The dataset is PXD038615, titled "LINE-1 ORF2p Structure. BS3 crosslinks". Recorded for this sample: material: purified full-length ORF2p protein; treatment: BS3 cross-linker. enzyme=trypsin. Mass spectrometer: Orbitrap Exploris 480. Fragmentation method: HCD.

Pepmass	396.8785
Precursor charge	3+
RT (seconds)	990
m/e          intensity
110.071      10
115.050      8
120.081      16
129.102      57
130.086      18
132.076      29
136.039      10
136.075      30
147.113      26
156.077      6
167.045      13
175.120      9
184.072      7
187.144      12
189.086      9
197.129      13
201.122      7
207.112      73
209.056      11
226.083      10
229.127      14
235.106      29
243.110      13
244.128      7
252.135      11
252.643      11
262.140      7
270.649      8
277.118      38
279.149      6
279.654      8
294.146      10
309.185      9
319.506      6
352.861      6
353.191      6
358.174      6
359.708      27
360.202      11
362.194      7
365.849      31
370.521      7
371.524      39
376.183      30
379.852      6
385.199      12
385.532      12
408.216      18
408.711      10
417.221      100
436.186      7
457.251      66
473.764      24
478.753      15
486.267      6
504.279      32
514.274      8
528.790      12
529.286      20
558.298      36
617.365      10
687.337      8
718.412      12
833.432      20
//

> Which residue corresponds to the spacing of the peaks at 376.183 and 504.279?
The spacing of 128.096 matches lysine (K), whose residue mass is 128.095.

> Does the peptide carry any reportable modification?
Negative.

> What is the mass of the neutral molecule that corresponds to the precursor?
1187.614 Da, i.e. (m/z − 1.00728) × 3.

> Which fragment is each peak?
m/z 147.113: y1
m/z 262.140: y2
m/z 376.183: y3
m/z 504.279: y4
m/z 252.643: y4 2+
m/z 617.365: y5
m/z 309.185: y5 2+
m/z 718.412: y6
m/z 359.708: y6 2+
m/z 833.432: y7
m/z 417.221: y7 2+
m/z 473.764: y8 2+
m/z 243.110: b2
m/z 129.102: y1-H2O
m/z 130.086: y1-NH3
m/z 244.128: y2-H2O
m/z 358.174: y3-H2O
m/z 486.267: y4-H2O
m/z 408.216: y7-H2O 2+
m/z 408.711: y7-NH3 2+
m/z 528.790: y9-H2O 2+
m/z 529.286: y9-NH3 2+
m/z 226.083: b2-NH3

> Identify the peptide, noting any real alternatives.
1. NQIDTIKNDK 0.99

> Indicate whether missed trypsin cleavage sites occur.
Yes, 1; the enzyme did not cut after K7.